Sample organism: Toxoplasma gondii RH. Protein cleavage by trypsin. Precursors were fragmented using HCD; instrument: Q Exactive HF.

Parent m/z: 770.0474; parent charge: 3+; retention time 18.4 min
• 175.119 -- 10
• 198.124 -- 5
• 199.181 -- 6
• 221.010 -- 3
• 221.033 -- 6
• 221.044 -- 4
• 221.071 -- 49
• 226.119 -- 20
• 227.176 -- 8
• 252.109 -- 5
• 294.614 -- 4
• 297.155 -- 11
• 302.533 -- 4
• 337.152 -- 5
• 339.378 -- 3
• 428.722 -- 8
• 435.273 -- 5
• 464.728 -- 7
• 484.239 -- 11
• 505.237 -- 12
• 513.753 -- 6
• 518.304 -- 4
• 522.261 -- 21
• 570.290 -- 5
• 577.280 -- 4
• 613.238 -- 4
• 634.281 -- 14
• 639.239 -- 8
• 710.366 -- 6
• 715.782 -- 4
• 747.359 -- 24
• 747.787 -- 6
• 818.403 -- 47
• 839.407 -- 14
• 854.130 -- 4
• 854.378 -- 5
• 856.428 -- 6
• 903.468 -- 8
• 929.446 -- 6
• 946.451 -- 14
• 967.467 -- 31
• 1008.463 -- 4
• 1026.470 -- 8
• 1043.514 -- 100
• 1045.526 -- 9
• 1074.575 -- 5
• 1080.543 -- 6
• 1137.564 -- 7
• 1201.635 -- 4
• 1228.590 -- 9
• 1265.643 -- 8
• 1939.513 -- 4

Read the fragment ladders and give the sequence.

The precursor ion at m/z 770.0474 carries charge 3+, so its neutral mass is 2307.120 Da.

y series (read from the C-terminus; start 19.018, water plus a proton):
y1 175.119: +156.101 = R
y? 505.237: +330.118 = a gap of unknown composition
y? 634.281: +129.044 = E
y? 747.359: +113.078 = L/I
y? 818.403: +71.044 = A
y? 946.451: +128.048 = Q
y? 1043.514: +97.063 = P
y? 1228.590: +185.076 = a gap, perhaps A + N, or G + Q
Mass difference, last y ion to MH+: 1079.54 = a gap of unknown composition

b ions in order from the N-terminus, measured from a proton (1.007):
b2 227.176: +226.169 = tentatively L/I + L/I
b4 435.273: +208.097 = a gap, perhaps A + H
b6 710.366: +275.093 = a gap, perhaps M(+15.99) + Q
b7 839.407: +129.041 = E
b8 967.467: +128.060 = Q
b9 1080.543: +113.076 = L/I
b10 1137.564: +57.021 = G

From b 1137.564, y 1043.514 and the neutral mass: 128.06 = Q

From these steps alone: {226.169}{208.097}{275.093}EQLGQPQALE{330.118}R. Leu and Ile weigh the same, so both are written L.

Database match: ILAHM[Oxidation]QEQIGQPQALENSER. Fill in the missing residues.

226.169: IL, 226.168 by calculation
208.097: AH, 208.096 by calculation
275.093: M[Oxidation]Q, 275.094 by calculation
330.118: NSE, 330.118 by calculation
The peptide's calculated mass is 2307.128 Da.

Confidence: almost certain, 99%
Explained peaks:
1043.51	y9
818.40	y7
967.47	b8
747.36	y6
522.26	y9^2
226.12	int(QP)
839.41	b7
946.45	y8
634.28	y5
505.24	y4
297.16	int(PQA)
484.24	b8^2
175.12	y1
1228.59	y11
227.18	b2
1265.64	b11
903.47	b8-CH4SO
1026.47	y9-NH3
1137.56	b10
464.73	y8-H2O^2
710.37	b6
929.45	y8-NH3
513.75	y9-NH3^2
1080.54	b9
199.18	a2
435.27	b4
198.12	int(QP-CO)
1201.64	b11-CH4SO
577.28	y10-H2O^2